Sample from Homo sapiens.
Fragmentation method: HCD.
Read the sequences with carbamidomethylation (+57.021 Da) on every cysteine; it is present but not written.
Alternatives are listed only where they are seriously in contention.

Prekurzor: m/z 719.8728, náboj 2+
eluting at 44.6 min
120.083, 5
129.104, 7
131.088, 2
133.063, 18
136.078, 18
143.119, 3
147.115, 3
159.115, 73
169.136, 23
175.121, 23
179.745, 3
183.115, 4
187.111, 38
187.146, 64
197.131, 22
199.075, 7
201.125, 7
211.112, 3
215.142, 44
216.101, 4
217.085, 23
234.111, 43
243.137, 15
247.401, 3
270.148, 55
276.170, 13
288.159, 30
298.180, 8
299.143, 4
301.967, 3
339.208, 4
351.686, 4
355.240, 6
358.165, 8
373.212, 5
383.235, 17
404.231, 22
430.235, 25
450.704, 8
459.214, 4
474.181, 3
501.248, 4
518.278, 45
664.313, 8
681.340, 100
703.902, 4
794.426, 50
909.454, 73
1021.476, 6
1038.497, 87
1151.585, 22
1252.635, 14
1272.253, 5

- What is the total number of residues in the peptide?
  Its length is 13 residues.

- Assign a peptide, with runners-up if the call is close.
  SVTLEDLYNGVTK
Match probability: 0.90

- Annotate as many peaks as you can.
  681.340 y6
1038.497 y9
159.115 a2
909.454 y8
270.148 b3-H2O
794.426 y7
187.111 b2
288.159 b3
1151.585 y10
136.078 Y immonium
383.235 b4-H2O
1252.635 y11
664.313 y6-NH3
1021.476 y9-NH3
147.115 y1

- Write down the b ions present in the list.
  b2 and b3.

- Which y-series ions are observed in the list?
  y1, y6, y7, y8, y9, y10 and y11.

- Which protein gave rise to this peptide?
  DnaJ homolog subfamily A member 4 (DNAJA4, Q8WW22), residues 113 to 125.